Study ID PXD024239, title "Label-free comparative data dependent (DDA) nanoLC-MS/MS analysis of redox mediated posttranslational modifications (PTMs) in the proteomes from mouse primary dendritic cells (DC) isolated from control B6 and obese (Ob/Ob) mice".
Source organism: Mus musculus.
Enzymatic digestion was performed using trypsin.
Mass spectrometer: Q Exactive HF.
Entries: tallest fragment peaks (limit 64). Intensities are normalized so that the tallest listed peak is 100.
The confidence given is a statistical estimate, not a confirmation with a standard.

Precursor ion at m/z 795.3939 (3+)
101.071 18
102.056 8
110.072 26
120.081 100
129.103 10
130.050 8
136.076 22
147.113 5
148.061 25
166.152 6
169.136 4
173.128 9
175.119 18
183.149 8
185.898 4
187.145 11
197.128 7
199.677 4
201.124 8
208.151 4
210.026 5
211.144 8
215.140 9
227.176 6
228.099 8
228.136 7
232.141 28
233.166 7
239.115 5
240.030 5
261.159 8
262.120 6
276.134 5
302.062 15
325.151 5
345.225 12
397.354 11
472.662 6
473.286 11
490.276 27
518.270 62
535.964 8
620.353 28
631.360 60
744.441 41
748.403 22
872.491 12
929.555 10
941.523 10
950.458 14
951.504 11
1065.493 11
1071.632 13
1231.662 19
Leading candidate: [-17.0265]-QGVLHLLQSVNM[+15.9949]DSDQFQLGR 99%
Modifications: cyclisation to pyroglutamate on the N-terminus and oxidation on M12 | Precursor mass error: +0.3 ppm | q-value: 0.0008 | Source protein: Unconventional myosin-Ie (Myo1e, E9Q634) | Residues: 653-673 | Taxon: Mus musculus
Fragment matches: 120.08 immonium F | 518.27 b5 | 631.36 b6 | 744.44 b7 | 620.35 y5 | 232.14 y2 | 490.28 a5 | 110.07 immonium H | 748.40 y6 | 101.07 immonium Q | 175.12 y1 | 950.46 y8 | 345.23 y3 | 872.49 b8 | 473.29 y4 | 1065.49 y9 | 941.52 b9-H2O | 227.18 int LL | 276.13 int QF